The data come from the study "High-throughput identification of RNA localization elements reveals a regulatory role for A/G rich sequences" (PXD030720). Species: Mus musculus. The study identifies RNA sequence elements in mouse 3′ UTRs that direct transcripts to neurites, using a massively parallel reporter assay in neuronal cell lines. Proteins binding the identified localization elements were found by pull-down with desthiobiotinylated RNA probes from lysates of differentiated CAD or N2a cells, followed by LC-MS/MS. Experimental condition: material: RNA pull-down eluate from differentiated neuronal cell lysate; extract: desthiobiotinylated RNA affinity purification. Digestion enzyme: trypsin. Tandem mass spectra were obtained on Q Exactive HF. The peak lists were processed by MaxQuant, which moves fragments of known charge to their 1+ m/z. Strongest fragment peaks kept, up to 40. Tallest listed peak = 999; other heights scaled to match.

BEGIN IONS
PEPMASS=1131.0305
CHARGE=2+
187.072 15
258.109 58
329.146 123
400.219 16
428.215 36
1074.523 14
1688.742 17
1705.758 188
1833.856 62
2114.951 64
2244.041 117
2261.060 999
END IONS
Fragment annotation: 1705.758 (y15); 1833.856 (y16 +K); 187.072 (b2 +DA); 258.109 (b3 +A); 329.146 (b4 +A); 428.215 (b5 +V); 2114.951 (b20); 1688.742 (y15-NH3); 400.219 (a5); 2261.060 (p)
Ranked matches: {"DAAAVKPTENNEEESASKQDK": 0.90}
Elemental formula: C91H149N27O40; Monoisotopic mass: 2260.0455 Da; Precursor error: +0.4 ppm; Intensity explained: 92%; Cleavages seen: 6 of 20; Protein match: Eukaryotic translation initiation factor 5B (Eif5b, Q05D44); Taxon: Mus musculus